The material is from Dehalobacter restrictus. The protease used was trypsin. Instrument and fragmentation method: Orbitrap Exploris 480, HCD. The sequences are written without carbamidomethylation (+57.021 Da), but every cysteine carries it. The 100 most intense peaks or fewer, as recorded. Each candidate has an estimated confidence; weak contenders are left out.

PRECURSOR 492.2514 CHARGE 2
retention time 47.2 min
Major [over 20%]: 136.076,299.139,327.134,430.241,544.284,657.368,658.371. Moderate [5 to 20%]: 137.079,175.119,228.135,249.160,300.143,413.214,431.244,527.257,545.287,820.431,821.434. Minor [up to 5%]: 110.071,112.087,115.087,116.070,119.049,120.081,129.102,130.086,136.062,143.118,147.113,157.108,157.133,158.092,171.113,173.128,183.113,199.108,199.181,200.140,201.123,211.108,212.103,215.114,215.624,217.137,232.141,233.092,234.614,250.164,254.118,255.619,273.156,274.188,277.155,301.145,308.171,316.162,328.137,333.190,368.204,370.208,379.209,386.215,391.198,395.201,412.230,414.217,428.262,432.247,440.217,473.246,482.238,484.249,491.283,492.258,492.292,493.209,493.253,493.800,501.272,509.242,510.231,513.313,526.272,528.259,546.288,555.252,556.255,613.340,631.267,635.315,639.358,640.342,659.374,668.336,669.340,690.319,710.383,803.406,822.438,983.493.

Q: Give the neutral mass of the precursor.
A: Multiplying (m/z − 1.00728) by 2 gives a neutral mass of 982.488 Da.

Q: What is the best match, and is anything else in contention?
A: YYINPTGR
Chance of being right: 99%
Other contenders: none in contention

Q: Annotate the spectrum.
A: 136.076 -> Y immonium, 657.368 -> y6, 299.139 -> a2, 544.284 -> y5, 430.241 -> y4, 327.134 -> b2, 658.371 -> y6 isotope, 820.431 -> y7, 545.287 -> y5 isotope, 300.143 -> a2 isotope, 413.214 -> y4-NH3, 431.244 -> y4 isotope, 175.119 -> y1, 821.434 -> y7 isotope, 527.257 -> y5-NH3, 137.079 -> Y immonium isotope, 249.160 -> internal-YI-CO, 228.135 -> internal-IN, 215.624 -> y4 2+, 328.137 -> b2 isotope, 659.374 -> y6 2nd isotope, 333.190 -> y3, 528.259 -> y5-NH3 isotope, 232.141 -> y2, 277.155 -> internal-YI, 199.108 -> internal-PT, 526.272 -> y5-H2O, 412.230 -> y4-H2O, 391.198 -> internal-YIN, 200.140 -> internal-IN-CO, 158.092 -> y1-NH3, 212.103 -> internal-NP, 640.342 -> y6-NH3, 822.438 -> y7 2nd isotope, 546.288 -> y5 2nd isotope, 432.247 -> y4 2nd isotope, 316.162 -> y3-NH3, 414.217 -> y4-NH3 isotope, 215.114 -> y2-NH3, 112.087 -> R-NH3 immonium, 639.358 -> y6-H2O, 440.217 -> b3, 157.108 -> y1-H2O, 171.113 -> internal-PT-CO, 301.145 -> a2 2nd isotope, 803.406 -> y7-NH3, 983.493 -> precursor, 250.164 -> internal-YI-CO isotope

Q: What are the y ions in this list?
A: y1, y2, y3, y4, y5, y6 and y7.

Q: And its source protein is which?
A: S-adenosylmethionine synthase (metK, A0A857DKX2), residues 231 to 238.

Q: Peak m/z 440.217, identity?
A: m/z: 440.217 | Ion: b3 | Description: the first 3 residues (YYI), charge 1+